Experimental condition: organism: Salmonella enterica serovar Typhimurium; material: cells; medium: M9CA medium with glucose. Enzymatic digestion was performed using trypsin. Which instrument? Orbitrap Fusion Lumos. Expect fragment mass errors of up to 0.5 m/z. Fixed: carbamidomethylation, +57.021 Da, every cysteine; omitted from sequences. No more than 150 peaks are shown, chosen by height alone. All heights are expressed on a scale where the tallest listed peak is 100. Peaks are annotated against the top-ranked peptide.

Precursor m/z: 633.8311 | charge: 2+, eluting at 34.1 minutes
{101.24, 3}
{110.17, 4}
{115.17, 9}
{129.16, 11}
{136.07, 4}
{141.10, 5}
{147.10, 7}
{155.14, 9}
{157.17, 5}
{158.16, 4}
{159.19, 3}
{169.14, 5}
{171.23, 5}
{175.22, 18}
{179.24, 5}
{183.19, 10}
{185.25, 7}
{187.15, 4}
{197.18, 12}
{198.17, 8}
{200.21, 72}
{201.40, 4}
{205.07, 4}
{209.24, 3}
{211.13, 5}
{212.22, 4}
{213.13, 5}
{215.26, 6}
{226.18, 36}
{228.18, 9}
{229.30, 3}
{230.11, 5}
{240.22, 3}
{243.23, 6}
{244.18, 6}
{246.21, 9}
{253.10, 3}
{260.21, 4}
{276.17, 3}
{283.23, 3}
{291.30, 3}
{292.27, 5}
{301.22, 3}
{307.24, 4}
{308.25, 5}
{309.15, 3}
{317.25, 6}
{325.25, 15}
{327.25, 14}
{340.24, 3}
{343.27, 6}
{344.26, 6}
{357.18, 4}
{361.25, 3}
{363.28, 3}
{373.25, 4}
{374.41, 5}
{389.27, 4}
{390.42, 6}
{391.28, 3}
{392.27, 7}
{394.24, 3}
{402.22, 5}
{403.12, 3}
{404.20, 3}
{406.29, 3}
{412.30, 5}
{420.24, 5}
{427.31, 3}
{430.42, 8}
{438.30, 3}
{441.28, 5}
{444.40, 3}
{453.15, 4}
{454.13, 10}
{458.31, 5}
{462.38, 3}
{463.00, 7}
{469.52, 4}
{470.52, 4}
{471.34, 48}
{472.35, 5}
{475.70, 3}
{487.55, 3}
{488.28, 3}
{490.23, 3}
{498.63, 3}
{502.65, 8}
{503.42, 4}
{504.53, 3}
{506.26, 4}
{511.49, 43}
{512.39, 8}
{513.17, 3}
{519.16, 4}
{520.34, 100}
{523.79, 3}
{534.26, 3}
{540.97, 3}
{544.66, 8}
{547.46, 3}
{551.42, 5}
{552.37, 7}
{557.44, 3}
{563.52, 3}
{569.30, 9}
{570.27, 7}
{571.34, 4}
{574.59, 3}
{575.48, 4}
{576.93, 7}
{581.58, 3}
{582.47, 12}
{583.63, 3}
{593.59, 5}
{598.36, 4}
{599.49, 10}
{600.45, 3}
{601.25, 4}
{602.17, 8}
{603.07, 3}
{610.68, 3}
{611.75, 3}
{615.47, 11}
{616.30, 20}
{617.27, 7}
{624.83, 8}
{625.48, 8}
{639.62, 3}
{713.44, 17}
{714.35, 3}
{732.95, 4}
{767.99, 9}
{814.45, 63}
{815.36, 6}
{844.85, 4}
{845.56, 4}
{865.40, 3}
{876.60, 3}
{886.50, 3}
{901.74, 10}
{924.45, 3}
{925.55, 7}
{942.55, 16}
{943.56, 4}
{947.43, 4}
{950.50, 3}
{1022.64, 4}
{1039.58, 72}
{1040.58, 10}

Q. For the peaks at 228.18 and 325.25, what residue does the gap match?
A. Observed 97.07, residue mass 97.05, matched to proline (P).

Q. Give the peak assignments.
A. 175.22 [y1+], 246.21 [y2+], 317.25 [y3+], 471.34 [y5+], 599.49 [y6+], 713.44 [y7+], 814.45 [y8+], 942.55 [y9+], 1039.58 [y10+], 520.34 [y10++], 228.18 [b2+], 325.25 [b3+], 950.50 [b9+], 157.17 [y1-H2O+], 925.55 [y9-NH3+], 511.49 [y10-H2O++], 211.13 [b2-NH3+], 307.24 [b3-H2O+], 308.25 [b3-NH3+], 200.21 [a2+], 472.35 [y5+ isotope], 600.45 [y6+ isotope], 714.35 [y7+ isotope], 815.36 [y8+ isotope], 943.56 [y9+ isotope], 1040.58 [y10+ isotope]

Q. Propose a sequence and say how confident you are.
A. NLPQTNQPGAAR
Match probability: 0.99

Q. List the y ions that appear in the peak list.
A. y1, y2, y3, y5, y6, y7, y8, y9 and y10.